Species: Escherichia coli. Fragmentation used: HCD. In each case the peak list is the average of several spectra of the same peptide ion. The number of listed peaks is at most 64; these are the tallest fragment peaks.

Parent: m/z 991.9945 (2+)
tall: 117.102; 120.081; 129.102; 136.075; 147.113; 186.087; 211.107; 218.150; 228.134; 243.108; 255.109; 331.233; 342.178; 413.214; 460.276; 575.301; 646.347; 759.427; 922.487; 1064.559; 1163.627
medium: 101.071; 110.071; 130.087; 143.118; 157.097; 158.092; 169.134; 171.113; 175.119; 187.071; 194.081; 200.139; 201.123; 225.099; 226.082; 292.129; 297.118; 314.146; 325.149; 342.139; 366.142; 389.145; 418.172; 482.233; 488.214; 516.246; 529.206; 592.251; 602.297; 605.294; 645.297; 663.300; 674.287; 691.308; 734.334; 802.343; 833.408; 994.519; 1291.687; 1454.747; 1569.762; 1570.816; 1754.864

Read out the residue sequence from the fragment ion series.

Precursor m/z 991.9945 at 2+ works out to 1981.974 Da neutral mass.

In the y series, reading runs from the C-terminus and begins at water plus a proton (19.018):
y1 147.113: +128.095 = K
y2 218.150: +71.037 = A
y3 331.233: +113.083 = L/I
y4 460.276: +129.043 = E
y5 575.301: +115.025 = D
y6 646.347: +71.046 = A
y7 759.427: +113.080 = L/I
y8 922.487: +163.060 = Y
y10 1064.559: +142.072 = perhaps A + A
y11 1163.627: +99.068 = V
y12 1291.687: +128.060 = Q
Last y ion to MH+: 691.29 = a stretch that the mass alone does not identify

Start at 1.007 (a proton) and follow the b series from the N-terminus:
b2 228.134: +227.127 = a gap (could be A + R, or L/I + N, or Q + V, in either order)
b3 342.178: +114.044 = N
b4 413.214: +71.036 = A

The complement of y 1291.687 lies 279.09 from b 413.214: a stretch that the mass alone does not identify

What the steps support is <gap 227.127>NA<gap 279.09>QV<gap 142.072>YLADELAK; they leave the rest open. Each L may be isoleucine.

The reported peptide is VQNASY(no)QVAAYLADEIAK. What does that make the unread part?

The gap of 227.127 is VQ, calculated 227.127.
The gap of 279.09 is SY(no), calculated 279.086.
The gap of 142.072 is AA, calculated 142.074.
Calculated mass 1981.975 Da; observed 1981.974 Da.

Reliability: 0.99
Assignments: 101.071 [imm. Q] | 129.102 [y1-18] | 130.087 [y1-17] | 136.075 [imm. Y] | 143.118 [VA-28 internal] | 147.113 [y1] | 158.092 [NA-28 internal] | 171.113 [VA internal] | 186.087 [NA internal] | 187.071 [AD internal] | 200.139 [a2] | 201.123 [y2-17] | 211.107 [b2-17] | 218.150 [y2] | 228.134 [b2] | 243.108 [QN internal] | 314.146 [QNA internal] | 325.149 [b3-17] | 331.233 [y3] | 342.178 [b3] | 413.214 [b4] | 460.276 [y4] | 482.233 [b5-18] | 575.301 [y5] | 646.347 [y6] | 674.287 [b6-18] | 759.427 [y7] | 802.343 [b7-18] | 922.487 [y8] | 1064.559 [y10] | 1163.627 [y11] | 1291.687 [y12]